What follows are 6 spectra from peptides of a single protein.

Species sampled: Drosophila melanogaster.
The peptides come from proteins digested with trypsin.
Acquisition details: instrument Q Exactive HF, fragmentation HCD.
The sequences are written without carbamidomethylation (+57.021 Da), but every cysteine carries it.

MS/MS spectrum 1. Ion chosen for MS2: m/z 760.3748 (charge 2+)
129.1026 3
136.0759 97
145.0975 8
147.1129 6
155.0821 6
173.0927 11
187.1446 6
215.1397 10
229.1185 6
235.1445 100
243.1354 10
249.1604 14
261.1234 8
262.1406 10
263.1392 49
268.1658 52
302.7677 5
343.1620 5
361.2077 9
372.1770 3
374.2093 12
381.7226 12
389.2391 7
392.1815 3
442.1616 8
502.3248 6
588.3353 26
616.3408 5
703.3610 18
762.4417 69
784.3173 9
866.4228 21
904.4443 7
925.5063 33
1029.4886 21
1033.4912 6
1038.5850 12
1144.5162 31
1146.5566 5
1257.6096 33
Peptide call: YVIDYYDGGLVDK (confidence 90%)
Matched peaks:
* 129.10 = y1-H2O
* 136.08 = Y immonium
* 147.11 = y1
* 229.12 = internal ID
* 235.14 = a2
* 262.14 = y2
* 263.14 = b2
* 343.16 = internal DGGL
* 361.21 = y3
* 392.18 = internal IDY
* 442.16 = internal DYY
* 588.34 = y6
* 703.36 = y7
* 866.42 = y8
* 1029.49 = y9
* 1144.52 = y10
* 1257.61 = y11

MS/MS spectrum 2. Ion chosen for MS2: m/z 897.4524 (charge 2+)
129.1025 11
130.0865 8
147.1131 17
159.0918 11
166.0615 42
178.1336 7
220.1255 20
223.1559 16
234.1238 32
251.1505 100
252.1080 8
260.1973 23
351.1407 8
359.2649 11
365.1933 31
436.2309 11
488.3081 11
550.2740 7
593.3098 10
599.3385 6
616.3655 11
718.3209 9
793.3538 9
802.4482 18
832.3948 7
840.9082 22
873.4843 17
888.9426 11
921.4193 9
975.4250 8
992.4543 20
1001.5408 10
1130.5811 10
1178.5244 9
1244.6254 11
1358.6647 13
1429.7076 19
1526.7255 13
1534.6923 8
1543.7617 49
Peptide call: IHNANNEQAWQEVLK (confidence 99%)
Matched peaks:
* 129.10 = y1-H2O
* 130.09 = y1-NH3
* 147.11 = y1
* 159.09 = W immonium
* 223.16 = a2
* 251.15 = b2
* 252.11 = internal HN
* 260.20 = y2
* 359.26 = y3
* 365.19 = b3
* 436.23 = b4
* 488.31 = y4
* 550.27 = b5
* 599.34 = y5-NH3
* 616.37 = y5
* 718.32 = b12²⁺
* 793.35 = b7
* 802.45 = y6
* 832.39 = y14-NH3²⁺
* 840.91 = y14²⁺
* 873.48 = y7
* 888.94 = precursor-NH3²⁺
* 921.42 = b8
* 975.43 = b9-NH3
* 992.45 = b9
* 1001.54 = y8
* 1130.58 = y9
* 1178.52 = b10
* 1244.63 = y10
* 1358.66 = y11
* 1429.71 = y12
* 1526.73 = y13-NH3
* 1534.69 = b13
* 1543.76 = y13

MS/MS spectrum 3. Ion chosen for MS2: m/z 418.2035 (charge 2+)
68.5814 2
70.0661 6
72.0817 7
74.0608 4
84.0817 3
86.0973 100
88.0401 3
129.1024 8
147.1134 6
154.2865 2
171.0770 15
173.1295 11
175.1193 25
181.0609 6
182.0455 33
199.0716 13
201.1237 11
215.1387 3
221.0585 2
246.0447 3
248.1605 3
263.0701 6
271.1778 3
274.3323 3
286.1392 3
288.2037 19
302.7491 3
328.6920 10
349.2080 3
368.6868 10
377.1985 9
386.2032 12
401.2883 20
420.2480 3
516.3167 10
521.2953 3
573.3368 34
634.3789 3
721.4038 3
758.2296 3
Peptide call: DM[+15.9949]GDIIR (confidence 98%)
Matched peaks:
* 86.10 = L/I immonium
* 88.04 = a1
* 175.12 = y1
* 199.07 = b2-CH4SO
* 263.07 = b2
* 271.18 = y2-NH3
* 286.14 = internal GDI
* 288.20 = y2
* 386.20 = precursor-CH4SO²⁺
* 401.29 = y3
* 516.32 = y4
* 573.34 = y5

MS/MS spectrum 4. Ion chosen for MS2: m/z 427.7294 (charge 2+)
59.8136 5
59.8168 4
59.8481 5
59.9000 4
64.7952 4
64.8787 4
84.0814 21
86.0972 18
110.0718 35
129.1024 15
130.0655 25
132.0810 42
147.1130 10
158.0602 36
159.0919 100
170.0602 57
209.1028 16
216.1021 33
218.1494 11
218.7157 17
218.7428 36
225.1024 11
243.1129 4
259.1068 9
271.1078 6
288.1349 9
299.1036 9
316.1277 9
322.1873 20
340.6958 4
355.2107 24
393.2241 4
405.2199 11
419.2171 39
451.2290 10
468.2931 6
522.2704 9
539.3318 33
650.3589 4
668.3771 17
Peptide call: WEALHAK (confidence 99%)
Matched peaks:
* 84.08 = K-NH3 immonium
* 86.10 = L/I immonium
* 110.07 = H immonium
* 129.10 = y1-H2O
* 147.11 = y1
* 159.09 = W immonium
* 209.10 = internal HA
* 218.15 = y2
* 288.13 = a2
* 316.13 = b2
* 322.19 = internal ALH
* 355.21 = y3
* 393.22 = internal ALHA
* 419.22 = precursor-NH3²⁺
* 451.23 = internal EALH
* 468.29 = y4
* 539.33 = y5
* 650.36 = y6-H2O
* 668.38 = y6

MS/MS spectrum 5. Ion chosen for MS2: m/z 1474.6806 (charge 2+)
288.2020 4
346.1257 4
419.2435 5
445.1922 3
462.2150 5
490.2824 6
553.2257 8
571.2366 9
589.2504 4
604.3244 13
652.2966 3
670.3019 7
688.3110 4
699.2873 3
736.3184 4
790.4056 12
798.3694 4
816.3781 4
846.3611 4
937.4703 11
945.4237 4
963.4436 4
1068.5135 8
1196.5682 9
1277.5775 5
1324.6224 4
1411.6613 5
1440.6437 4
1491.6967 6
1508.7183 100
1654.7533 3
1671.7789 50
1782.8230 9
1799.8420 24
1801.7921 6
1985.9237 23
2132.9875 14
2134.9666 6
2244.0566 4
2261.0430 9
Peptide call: VTEDGSVQFWQYPSQQMFWNAMLR (confidence 99%)
Matched peaks:
* 288.20 = y2
* 346.13 = internal TED
* 419.24 = y3
* 445.19 = b4
* 462.22 = internal QFW
* 490.28 = y4
* 571.24 = b6-H2O
* 589.25 = b6
* 604.32 = y5
* 670.30 = b7-H2O
* 688.31 = b7
* 790.41 = y6
* 798.37 = b8-H2O
* 816.38 = b8
* 937.47 = y7
* 945.42 = b9-H2O
* 963.44 = b9
* 1068.51 = y8
* 1196.57 = y9
* 1277.58 = b11
* 1324.62 = y10
* 1411.66 = y11
* 1440.64 = b12
* 1491.70 = y12-NH3
* 1508.72 = y12
* 1654.75 = y13-NH3
* 1671.78 = y13
* 1782.82 = y14-NH3
* 1799.84 = y14
* 1985.92 = y15
* 2132.99 = y16
* 2261.04 = y17

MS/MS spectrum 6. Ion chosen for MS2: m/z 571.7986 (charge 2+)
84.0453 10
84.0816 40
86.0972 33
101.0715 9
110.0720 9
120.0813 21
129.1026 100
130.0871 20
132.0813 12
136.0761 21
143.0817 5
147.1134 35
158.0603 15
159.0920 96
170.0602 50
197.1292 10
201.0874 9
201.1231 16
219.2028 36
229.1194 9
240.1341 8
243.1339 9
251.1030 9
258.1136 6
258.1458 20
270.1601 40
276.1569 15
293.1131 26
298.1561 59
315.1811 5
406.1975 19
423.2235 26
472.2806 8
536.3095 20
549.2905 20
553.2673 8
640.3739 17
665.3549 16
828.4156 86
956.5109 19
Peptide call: WKYELFEK (confidence 99%)
Matched peaks:
* 84.05 = E-H2O immonium
* 84.08 = K-NH3 immonium
* 86.10 = L/I immonium
* 120.08 = F immonium
* 129.10 = y1-H2O
* 130.09 = y1-NH3
* 136.08 = Y immonium
* 147.11 = y1
* 159.09 = W immonium
* 243.13 = internal EL
* 258.15 = y2-H2O
* 276.16 = y2
* 293.11 = internal YE
* 298.16 = b2-NH3
* 315.18 = b2
* 406.20 = y3-NH3
* 423.22 = y3
* 536.31 = y4
* 553.27 = internal YELF
* 665.35 = y5
* 828.42 = y6
* 956.51 = y7

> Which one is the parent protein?
Holocytochrome c-type synthase (Cchl, Q9VD55).

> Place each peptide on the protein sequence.
VTEDGSVQFWQYPSQQMFWNAMLR (104-127), DMGDIIR (141-147), IHNANNEQAWQEVLK (148-162), WEALHAK (163-169), YVIDYYDGGLVDK (218-230), WKYELFEK (260-267).

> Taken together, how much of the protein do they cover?
74 of 281 amino acid residues (26%).